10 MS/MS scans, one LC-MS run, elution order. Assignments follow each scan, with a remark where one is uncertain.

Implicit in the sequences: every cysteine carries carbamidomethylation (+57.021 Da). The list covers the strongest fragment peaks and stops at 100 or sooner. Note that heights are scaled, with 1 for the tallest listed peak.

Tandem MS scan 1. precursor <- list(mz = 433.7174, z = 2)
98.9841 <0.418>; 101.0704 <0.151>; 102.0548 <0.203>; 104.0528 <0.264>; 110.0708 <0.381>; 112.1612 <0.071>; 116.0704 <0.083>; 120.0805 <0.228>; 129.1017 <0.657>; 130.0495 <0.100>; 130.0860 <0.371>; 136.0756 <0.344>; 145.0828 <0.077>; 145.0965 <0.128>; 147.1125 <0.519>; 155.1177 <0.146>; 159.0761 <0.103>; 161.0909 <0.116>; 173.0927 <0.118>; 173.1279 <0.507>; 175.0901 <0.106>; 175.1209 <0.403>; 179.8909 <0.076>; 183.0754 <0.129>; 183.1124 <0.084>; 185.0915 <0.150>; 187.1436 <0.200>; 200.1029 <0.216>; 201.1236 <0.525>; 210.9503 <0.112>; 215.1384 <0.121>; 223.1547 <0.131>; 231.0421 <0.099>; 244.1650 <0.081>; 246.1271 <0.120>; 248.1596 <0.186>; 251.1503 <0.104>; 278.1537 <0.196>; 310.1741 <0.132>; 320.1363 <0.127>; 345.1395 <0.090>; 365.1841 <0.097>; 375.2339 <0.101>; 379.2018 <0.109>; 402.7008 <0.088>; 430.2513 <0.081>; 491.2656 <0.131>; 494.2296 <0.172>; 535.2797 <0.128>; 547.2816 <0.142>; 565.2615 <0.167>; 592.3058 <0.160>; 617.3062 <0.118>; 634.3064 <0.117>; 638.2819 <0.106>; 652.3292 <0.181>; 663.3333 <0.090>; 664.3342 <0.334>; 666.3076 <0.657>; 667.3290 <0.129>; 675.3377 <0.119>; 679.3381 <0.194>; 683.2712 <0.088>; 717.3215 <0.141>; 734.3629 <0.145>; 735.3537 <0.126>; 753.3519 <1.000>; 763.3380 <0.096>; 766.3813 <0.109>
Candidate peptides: {"LSTADMTK": "99%"}
Peak labels: imm. M at 104.0528, y1-H2O at 129.1017, y1-NH3 at 130.0860, y1 at 147.1125, a2 at 173.1279, b2-H2O at 183.1124, b2 at 201.1236, y2 at 248.1596, y3 at 379.2018, y4 at 494.2296, y5 at 565.2615, y6 at 666.3076, y7 at 753.3519

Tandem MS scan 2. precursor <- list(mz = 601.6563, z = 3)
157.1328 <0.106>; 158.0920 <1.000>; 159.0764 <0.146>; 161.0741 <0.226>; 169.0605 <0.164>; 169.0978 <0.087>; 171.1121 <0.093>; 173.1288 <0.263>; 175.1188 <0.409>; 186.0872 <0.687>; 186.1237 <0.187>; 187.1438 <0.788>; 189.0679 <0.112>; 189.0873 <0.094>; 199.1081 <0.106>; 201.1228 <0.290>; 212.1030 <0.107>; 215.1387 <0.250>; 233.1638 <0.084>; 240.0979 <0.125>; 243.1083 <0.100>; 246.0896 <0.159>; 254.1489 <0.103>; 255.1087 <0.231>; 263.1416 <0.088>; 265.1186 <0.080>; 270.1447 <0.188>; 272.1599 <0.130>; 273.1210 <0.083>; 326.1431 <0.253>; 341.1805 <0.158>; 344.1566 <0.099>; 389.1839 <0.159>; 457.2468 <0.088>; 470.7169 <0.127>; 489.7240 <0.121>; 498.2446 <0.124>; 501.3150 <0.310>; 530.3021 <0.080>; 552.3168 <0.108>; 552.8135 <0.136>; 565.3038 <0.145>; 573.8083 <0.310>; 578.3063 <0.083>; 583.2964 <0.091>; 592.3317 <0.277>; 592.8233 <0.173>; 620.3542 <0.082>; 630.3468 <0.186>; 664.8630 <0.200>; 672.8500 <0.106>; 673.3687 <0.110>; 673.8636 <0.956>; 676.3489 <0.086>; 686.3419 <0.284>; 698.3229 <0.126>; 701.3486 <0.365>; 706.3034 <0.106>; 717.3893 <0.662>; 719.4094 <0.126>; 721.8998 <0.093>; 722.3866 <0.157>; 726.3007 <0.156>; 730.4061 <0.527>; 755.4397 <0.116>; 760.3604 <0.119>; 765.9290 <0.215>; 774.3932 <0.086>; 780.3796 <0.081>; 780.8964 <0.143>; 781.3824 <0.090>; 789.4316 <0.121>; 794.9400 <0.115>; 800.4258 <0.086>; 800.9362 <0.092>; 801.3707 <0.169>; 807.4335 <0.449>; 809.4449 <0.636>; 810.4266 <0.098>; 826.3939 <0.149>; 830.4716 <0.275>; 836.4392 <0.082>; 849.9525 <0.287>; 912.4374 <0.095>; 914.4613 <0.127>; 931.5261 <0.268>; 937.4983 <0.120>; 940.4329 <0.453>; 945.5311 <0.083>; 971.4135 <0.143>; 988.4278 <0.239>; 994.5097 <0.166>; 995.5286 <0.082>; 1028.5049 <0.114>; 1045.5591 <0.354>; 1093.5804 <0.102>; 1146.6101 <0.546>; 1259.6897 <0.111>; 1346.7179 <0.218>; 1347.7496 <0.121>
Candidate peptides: {"NASAISLTNTLDTPTKR": "99%"}
Peak labels: a2 at 158.0920, internal-AS at 159.0764, b2-NH3 at 169.0605, internal-TP-CO at 171.1121, internal-IS-CO at 173.1288, y1 at 175.1188, b2 at 186.0872, internal-LT-CO at 187.1438, internal-TP at 199.1081, internal-IS at 201.1228, internal-LT at 215.1387, internal-SAI-H2O at 254.1489, b3-H2O at 255.1087, internal-SAI at 272.1599, b3 at 273.1210, b4-H2O at 326.1431, b4 at 344.1566, b5 at 457.2468, y4 at 501.3150, y10-NH3++ at 565.3038, y10++ at 573.8083, y11++ at 630.3468, y12-H2O++ at 664.8630, y12++ at 673.8636, y6 at 717.3893, y13-NH3++ at 721.8998, y13++ at 730.4061, y14++ at 765.9290, y15-H2O++ at 800.4258, y15-NH3++ at 800.9362, y15++ at 809.4449, y7 at 830.4716, y16-NH3++ at 836.4392, y8 at 931.5261, y9 at 1045.5591, y10 at 1146.6101, y11 at 1259.6897, y12 at 1346.7179

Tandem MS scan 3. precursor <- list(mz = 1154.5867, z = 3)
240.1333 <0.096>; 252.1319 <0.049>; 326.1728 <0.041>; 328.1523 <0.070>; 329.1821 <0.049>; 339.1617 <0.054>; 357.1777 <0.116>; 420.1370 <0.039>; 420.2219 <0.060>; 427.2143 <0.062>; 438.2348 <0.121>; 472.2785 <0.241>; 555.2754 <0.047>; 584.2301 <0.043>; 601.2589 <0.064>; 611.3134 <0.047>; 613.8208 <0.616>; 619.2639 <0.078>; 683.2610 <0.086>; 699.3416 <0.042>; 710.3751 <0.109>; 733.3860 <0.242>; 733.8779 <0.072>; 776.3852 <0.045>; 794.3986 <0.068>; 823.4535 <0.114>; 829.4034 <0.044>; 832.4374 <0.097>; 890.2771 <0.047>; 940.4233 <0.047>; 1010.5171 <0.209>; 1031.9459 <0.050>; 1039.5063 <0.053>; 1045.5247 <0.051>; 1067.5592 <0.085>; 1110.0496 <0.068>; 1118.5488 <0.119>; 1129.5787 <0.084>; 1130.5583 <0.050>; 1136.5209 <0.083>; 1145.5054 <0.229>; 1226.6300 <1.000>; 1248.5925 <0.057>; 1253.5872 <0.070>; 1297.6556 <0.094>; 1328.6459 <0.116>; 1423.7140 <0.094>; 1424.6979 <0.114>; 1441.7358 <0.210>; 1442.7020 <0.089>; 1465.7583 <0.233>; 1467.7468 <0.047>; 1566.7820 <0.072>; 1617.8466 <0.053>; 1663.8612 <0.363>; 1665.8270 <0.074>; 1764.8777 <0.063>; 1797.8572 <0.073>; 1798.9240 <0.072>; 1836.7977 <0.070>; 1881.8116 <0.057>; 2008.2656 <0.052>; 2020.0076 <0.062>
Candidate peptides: {"TQSSSQPLQSGQVLPSATPTPAAPPTSQQELQAK at M+1": "90%"}
Peak labels: internal-PAA at 240.1333, y3-NH3 at 329.1821, internal-PSAT at 357.1777, internal-PTPAA at 438.2348, internal-PSATPT at 555.2754, b6-H2O at 601.2589, internal-PLQSGQ at 611.3134, y11++ at 613.8208, b6 at 619.2639, y14++ at 733.3860, b8 at 829.4034, y16++ at 832.4374, b9-NH3 at 940.4233, y20++ at 1010.5171, y10 at 1129.5787, y11 at 1226.6300, y12 at 1297.6556, b13 at 1328.6459, b14-H2O at 1423.7140, b14-NH3 at 1424.6979, b14 at 1441.7358, y14 at 1465.7583, y15 at 1566.7820, y16 at 1663.8612, y17 at 1764.8777, y20 at 2020.0076

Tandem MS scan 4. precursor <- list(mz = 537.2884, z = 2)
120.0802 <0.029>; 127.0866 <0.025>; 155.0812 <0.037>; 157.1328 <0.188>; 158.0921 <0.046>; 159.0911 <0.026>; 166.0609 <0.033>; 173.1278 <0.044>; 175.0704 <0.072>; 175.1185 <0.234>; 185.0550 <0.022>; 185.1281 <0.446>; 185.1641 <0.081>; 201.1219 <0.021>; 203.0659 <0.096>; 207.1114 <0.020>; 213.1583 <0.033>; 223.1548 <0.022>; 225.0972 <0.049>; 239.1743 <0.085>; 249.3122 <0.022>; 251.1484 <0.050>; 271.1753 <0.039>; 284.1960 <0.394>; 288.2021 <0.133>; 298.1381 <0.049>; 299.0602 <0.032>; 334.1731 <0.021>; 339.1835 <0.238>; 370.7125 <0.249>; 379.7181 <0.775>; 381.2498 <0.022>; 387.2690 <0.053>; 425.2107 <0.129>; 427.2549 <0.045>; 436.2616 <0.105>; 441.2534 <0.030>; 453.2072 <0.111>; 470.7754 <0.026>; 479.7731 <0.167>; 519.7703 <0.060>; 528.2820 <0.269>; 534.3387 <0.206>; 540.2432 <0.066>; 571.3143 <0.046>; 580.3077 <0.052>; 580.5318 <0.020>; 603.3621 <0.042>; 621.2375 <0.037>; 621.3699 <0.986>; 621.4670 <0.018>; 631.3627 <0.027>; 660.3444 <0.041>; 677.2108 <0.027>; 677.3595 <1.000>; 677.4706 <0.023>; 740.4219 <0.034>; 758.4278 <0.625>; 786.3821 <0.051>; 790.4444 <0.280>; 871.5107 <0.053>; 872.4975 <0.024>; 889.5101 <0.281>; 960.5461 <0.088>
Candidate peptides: {"DSLHSFVLR": "99%"}
Peak labels: imm. F at 120.0802, y1-NH3 at 158.0921, internal-SL-CO at 173.1278, a2 at 175.0704, y1 at 175.1185, b2-H2O at 185.0550, internal-VL-CO at 185.1641, internal-SL at 201.1219, b2 at 203.0659, internal-VL at 213.1583, internal-LH-CO at 223.1548, internal-HS at 225.0972, internal-LH at 251.1484, y2-NH3 at 271.1753, y2 at 288.2021, b3-H2O at 298.1381, internal-SFV at 334.1731, y6-H2O++ at 370.7125, y6++ at 379.7181, y3 at 387.2690, a4 at 425.2107, y7-H2O++ at 427.2549, y7++ at 436.2616, b4 at 453.2072, y8-H2O++ at 470.7754, y8++ at 479.7731, parent-H2O++ at 528.2820, y4 at 534.3387, b5 at 540.2432, y5-H2O at 603.3621, y5 at 621.3699, y6-H2O at 740.4219, y6 at 758.4278, b7 at 786.3821, y7 at 871.5107

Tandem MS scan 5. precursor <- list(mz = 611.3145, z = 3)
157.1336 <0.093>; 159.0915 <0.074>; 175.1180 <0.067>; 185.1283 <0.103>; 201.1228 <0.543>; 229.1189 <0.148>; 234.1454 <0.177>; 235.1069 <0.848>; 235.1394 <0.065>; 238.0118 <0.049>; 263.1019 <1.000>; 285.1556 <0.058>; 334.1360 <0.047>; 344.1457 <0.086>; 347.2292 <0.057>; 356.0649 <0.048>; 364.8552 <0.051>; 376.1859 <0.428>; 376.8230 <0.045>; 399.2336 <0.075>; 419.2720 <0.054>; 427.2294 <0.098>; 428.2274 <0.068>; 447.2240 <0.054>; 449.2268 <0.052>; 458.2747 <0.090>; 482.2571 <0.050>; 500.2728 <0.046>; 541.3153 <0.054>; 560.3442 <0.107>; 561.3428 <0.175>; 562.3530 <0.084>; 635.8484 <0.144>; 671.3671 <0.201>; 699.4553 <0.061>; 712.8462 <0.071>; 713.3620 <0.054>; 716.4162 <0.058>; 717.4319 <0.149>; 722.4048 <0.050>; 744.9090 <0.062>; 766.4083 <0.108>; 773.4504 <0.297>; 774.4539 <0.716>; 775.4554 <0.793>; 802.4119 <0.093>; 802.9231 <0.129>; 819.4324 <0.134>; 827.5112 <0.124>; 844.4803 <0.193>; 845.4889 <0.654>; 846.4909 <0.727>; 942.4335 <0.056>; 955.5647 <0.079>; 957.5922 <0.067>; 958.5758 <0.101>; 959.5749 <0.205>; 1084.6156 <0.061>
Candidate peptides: {"DLDFAWEQGALKPSVR": "99%"}
Peak labels: imm. W at 159.0915, y1 at 175.1180, a2 at 201.1228, b2 at 229.1189, b3 at 344.1457, y4 at 458.2747, y11++ at 635.8484, y12++ at 671.3671, y6 at 699.4553, y13++ at 744.9090, y14++ at 802.4119, y8 at 827.5112, y9 at 955.5647, y10 at 1084.6156

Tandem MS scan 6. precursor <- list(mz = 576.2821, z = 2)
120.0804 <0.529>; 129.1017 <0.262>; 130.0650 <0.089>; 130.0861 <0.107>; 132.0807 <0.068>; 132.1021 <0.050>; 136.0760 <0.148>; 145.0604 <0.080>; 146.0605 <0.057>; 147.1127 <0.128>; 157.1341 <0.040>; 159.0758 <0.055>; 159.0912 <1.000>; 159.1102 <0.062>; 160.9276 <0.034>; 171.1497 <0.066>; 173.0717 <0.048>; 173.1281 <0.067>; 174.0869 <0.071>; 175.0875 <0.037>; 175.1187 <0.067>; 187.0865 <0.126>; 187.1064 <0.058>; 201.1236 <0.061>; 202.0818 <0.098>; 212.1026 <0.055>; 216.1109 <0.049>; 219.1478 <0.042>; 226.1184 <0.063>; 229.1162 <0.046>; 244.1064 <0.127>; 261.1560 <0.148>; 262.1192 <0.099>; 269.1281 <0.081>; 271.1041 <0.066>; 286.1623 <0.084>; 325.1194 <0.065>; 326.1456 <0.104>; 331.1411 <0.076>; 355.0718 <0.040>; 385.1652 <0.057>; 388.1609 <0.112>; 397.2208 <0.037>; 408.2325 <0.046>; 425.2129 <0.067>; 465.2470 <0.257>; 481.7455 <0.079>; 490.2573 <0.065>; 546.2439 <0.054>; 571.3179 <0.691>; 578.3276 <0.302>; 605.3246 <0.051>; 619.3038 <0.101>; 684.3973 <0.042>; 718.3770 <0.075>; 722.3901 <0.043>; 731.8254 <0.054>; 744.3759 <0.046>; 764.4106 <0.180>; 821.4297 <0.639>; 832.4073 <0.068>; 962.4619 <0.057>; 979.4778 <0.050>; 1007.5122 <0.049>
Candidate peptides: {"SGWGWLGFNK": "99%"}
Peak labels: imm. F at 120.0804, y1-H2O at 129.1017, y1-NH3 at 130.0861, b2 at 145.0604, y1 at 147.1127, imm. W at 159.0912, internal-GW at 244.1064, y2 at 261.1560, internal-FN at 262.1192, b3 at 331.1411, b4 at 388.1609, y4 at 465.2470, y5 at 578.3276, y6 at 764.4106, y7 at 821.4297, y8 at 1007.5122

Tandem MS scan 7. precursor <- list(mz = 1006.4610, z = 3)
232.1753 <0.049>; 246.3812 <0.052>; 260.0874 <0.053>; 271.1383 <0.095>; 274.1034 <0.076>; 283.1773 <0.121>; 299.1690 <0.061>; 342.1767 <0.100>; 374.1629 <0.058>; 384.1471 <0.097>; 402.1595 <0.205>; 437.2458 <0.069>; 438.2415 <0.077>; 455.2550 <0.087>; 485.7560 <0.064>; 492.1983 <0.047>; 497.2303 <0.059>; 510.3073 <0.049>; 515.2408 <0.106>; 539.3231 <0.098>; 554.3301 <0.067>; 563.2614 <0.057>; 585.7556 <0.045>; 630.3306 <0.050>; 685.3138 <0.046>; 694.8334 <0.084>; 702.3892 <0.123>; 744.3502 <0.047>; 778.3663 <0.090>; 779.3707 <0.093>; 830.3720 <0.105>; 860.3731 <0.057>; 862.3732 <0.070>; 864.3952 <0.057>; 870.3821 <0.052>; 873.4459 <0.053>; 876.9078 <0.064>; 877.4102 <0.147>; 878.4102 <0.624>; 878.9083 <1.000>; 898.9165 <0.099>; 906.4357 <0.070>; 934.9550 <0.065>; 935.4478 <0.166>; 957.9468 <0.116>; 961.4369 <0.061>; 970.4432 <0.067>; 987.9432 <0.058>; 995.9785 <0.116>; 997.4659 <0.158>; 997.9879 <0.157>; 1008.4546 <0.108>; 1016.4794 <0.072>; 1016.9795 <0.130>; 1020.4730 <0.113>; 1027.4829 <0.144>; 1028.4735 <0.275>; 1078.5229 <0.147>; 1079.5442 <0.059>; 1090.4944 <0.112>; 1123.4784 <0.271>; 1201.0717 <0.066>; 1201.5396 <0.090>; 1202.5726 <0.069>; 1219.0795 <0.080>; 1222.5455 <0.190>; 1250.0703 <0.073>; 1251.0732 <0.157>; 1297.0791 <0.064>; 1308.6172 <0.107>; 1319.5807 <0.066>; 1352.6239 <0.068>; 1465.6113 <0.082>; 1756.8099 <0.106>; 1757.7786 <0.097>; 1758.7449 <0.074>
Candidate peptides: {"SGDAAIVDMLSGKPM[+15.9949]CVESFSDYPPLGR at M+2": "65%", "SGDAAIVDM[+15.9949]LSGKPMCVESFSDYPPLGR at M+2": "20%"}
The fragments leave the site open.
Peak labels under the best match: b3 at 260.0874, a5 at 374.1629, b5-H2O at 384.1471, b5 at 402.1595, b6-H2O at 497.2303, b6 at 515.2408, y5 at 539.3231, y6 at 702.3892, b9 at 860.3731, y19++ at 1078.5229, y21++ at 1201.5396, y22-CH4SO++ at 1219.0795, y22++ at 1251.0732

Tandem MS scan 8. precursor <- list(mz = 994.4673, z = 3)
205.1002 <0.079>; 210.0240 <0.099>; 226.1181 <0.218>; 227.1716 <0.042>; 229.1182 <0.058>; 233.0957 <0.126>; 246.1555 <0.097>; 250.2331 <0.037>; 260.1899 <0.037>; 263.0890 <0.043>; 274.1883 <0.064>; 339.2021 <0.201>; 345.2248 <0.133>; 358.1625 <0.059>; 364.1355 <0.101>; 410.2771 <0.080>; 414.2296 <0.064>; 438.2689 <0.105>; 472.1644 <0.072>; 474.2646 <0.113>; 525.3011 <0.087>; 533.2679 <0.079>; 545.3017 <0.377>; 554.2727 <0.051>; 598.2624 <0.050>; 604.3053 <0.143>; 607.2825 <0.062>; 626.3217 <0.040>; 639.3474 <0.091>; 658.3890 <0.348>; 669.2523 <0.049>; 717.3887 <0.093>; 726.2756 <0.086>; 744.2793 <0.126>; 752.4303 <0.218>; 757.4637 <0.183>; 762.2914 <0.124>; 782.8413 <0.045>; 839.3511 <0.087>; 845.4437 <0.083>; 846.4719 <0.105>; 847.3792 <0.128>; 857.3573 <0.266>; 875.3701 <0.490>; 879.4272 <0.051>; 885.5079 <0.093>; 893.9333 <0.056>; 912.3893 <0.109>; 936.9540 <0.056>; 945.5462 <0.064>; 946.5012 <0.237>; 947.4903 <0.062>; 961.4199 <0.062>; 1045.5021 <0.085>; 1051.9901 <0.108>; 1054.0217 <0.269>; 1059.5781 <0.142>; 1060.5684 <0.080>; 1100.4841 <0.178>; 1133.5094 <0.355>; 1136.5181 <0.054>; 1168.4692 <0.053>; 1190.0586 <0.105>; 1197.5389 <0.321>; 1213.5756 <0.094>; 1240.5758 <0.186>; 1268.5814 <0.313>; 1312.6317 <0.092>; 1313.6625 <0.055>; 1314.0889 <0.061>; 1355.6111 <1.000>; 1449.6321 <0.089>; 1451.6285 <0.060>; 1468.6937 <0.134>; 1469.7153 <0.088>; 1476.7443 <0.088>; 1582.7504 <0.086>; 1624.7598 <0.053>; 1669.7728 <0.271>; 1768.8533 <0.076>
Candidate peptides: {"SFCERFPEDGPELEEVLTQLATADAR at M+1": "90%"}
Peak labels: y2 at 246.1555, y5 at 533.2679, y6 at 604.3053, y7 at 717.3887, b13++ at 782.8413, y8 at 845.4437, y9 at 946.5012, b16++ at 961.4199, y10 at 1059.5781, b9 at 1168.4692

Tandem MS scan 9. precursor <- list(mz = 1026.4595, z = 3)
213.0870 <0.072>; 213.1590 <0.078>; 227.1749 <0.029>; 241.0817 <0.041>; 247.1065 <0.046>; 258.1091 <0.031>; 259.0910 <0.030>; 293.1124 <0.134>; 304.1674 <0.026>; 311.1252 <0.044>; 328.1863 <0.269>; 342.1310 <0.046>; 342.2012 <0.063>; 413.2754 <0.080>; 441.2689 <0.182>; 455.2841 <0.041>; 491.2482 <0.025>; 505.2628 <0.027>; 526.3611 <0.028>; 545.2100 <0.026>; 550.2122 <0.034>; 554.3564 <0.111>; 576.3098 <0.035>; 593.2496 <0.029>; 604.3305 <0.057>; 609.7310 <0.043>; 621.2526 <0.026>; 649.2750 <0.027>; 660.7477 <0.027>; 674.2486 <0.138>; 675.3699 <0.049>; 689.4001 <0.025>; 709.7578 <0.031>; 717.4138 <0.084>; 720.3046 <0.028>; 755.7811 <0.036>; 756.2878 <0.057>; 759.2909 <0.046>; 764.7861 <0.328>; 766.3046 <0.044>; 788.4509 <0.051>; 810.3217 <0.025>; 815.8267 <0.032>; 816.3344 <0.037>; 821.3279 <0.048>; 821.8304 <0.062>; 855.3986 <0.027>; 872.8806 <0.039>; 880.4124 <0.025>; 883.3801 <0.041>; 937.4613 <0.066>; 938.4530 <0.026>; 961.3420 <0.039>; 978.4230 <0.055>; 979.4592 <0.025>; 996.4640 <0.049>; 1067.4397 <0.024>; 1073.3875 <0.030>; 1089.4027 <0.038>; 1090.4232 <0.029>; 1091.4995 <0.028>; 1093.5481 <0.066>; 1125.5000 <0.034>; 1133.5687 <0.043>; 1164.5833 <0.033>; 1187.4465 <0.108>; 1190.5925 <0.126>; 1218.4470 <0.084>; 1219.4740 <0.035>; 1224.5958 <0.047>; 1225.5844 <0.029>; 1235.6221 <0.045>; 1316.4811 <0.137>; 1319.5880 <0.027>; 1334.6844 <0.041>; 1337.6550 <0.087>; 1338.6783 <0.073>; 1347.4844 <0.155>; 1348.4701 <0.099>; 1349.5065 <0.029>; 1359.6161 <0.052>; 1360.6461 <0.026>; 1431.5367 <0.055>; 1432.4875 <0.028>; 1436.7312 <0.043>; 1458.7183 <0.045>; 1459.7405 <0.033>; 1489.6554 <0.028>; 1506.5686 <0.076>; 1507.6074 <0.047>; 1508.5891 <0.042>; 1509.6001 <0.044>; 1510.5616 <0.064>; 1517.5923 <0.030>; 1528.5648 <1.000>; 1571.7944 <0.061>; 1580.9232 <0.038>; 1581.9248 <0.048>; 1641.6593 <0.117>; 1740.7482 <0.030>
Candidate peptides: {"IVDILYATDEGFVIPDEGGPQEEQEEY and a sodium ion in place of a proton (+21.982 Da), position not fixed by the fragments": "90%"}
Peak labels: internal-PD at 213.0870, b2 at 213.1590, internal-IL at 227.1749, internal-EE-H2O at 241.0817, internal-QE at 258.1091, internal-EE at 259.0910, y2-H2O at 293.1124, internal-GFV at 304.1674, y2 at 311.1252, b3 at 328.1863, internal-PDE at 342.1310, internal-DIL at 342.2012, a4 at 413.2754, b4 at 441.2689, internal-DILY at 505.2628, a5 at 526.3611, y4-H2O at 550.2122, b5 at 554.3564, b6 at 717.4138, b7 at 788.4509, y8 at 1073.3875, b10 at 1133.5687, y10 at 1187.4465, b11 at 1190.5925, y11 at 1316.4811, b12 at 1337.6550, y12 at 1431.5367, b13 at 1436.7312, y13-H2O at 1510.5616, y13 at 1528.5648, y14 at 1641.6593, y15 at 1740.7482

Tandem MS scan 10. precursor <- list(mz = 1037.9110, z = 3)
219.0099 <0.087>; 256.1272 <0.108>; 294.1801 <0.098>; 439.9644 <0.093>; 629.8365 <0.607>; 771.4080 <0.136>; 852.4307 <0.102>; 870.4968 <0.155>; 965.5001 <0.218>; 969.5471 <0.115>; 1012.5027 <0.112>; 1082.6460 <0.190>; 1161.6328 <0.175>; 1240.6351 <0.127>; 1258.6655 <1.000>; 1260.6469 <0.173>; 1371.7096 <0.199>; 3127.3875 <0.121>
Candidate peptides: {"VSSIIEQLVIIESLTNIPPVNEDTVIFK at M+1": "85%"}
Peak labels: b3-H2O at 256.1272, y2 at 294.1801, y11++ at 629.8365, b8 at 870.4968, y8 at 965.5001, b9 at 969.5471, b10 at 1082.6460, y10 at 1161.6328, y11-H2O at 1240.6351, y11 at 1258.6655

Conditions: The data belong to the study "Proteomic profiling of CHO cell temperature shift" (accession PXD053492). The sample originates from Cricetulus griseus. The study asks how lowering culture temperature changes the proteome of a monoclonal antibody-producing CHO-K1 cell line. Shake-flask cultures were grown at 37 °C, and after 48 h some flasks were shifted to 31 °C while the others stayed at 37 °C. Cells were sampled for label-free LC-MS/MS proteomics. Recorded for this sample: strain: CHO-K1 (monoclonal antibody producing); material: cells; medium: SFM-II; treatment: temperature shift to 31 °C. The peptides result from digestion with trypsin. Note that the data were acquired on Orbitrap Eclipse with HCD fragmentation.